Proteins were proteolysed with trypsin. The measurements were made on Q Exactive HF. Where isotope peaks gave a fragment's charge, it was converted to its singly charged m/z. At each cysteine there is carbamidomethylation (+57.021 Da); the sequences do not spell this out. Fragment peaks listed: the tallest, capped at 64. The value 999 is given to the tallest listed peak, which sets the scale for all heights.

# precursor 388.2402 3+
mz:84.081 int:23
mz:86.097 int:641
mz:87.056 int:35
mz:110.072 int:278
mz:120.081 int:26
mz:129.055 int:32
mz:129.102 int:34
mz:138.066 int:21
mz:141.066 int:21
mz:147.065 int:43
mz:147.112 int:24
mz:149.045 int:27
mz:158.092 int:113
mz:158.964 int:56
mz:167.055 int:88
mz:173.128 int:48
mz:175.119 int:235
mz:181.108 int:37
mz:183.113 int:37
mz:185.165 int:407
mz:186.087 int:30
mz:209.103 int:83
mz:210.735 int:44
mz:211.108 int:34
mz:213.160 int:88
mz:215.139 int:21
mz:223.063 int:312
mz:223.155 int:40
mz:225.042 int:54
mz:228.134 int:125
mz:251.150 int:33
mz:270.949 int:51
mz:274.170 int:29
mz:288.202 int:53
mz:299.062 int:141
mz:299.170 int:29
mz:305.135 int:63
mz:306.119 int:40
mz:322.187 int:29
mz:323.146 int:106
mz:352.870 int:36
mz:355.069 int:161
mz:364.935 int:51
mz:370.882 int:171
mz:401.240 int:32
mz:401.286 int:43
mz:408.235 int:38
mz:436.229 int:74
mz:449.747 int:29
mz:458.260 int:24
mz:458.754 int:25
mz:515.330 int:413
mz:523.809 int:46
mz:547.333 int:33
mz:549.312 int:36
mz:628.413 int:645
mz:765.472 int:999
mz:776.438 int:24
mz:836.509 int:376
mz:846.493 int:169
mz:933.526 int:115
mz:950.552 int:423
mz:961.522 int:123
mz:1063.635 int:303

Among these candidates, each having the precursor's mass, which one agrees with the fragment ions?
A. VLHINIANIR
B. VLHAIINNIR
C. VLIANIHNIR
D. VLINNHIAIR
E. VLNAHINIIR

Candidate E, VLNAHINIIR.

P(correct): 0.99
Peak assignments:
175.119,y1
288.202,y2
401.286,y3
515.330,y4
628.413,y5
765.472,y6
836.509,y7
950.552,y8
1063.635,y9
213.160,b2
158.092,y1-NH3
933.526,y8-NH3
523.809,y9-NH3++
185.165,a2
181.108,int. AH-CO
186.087,int. NA
209.103,int. AH
223.155,int. HI-CO
228.134,int. LN
251.150,int. HI
299.170,int. LNA
322.187,int. AHI
323.146,int. NAH
436.229,int. LNAH
86.097,immonium L/I
87.056,immonium N
110.072,immonium H